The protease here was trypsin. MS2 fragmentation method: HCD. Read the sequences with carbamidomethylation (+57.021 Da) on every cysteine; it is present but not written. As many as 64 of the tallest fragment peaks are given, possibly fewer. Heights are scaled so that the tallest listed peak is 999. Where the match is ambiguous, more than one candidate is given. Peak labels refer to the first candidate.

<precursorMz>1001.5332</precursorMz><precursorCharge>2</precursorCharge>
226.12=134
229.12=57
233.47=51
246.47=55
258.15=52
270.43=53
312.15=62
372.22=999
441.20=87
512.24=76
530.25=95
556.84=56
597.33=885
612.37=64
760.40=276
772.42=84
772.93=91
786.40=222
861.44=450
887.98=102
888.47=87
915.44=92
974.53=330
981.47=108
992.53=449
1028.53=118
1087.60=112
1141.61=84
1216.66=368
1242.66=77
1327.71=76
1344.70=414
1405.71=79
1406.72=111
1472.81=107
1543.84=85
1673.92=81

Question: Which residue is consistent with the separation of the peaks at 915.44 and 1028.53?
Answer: The gap amounts to 113.09; the matching residue is leucine or isoleucine (L/I) at residue mass 113.08.

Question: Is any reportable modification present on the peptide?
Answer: No, none to report.

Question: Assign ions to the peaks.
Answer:
ion	m/z
y(3) +PQK	372.22
y(5) +PQ	597.33
y(6) +Y	760.40
y(7) +T	861.44
y(8) +I	974.53
y(9) +L	1087.60
y(10) +E	1216.66
y(11) +Q	1344.70
y(12) +K	1472.81
y(13) +A	1543.84
y(13)^2	772.42
b(2) +EV	229.12
b(5) +TEA	530.25
b(7) +KQ	786.40
b(8) +E	915.44
b(9) +L	1028.53
b(10) +I	1141.61
b(11) +T	1242.66
b(12) +Y	1405.71
y(2)-NH3	258.15
y(11)-NH3	1327.71
b(3)-H2O	312.15
b(4)-H2O	441.20
b(5)-H2O	512.24
precursor-H2O^2	992.53
internal-PQ	226.12
y(13)^2+i	772.93

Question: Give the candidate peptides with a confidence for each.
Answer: EVTEAKQELITYPQPQK
Posterior probability: 99%
Also possible: -